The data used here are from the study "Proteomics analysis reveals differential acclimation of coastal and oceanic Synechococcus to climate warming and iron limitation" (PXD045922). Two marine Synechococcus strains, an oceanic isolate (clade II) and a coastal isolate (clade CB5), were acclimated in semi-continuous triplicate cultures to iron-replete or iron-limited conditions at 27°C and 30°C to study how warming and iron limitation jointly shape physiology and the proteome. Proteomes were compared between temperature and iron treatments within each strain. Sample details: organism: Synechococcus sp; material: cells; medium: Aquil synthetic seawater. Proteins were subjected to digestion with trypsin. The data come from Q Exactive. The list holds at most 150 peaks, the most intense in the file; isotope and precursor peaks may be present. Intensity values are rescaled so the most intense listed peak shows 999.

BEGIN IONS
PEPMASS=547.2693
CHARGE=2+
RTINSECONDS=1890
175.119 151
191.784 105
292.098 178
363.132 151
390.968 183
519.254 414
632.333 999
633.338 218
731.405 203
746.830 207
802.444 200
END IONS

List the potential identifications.
GSM(+15.99)AVLAASDR [99%]

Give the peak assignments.
y6 632.333
y5 519.254
y6 M+1 633.338
y7 731.405
y8 802.444
b3 292.098
b4 363.132
y1 175.119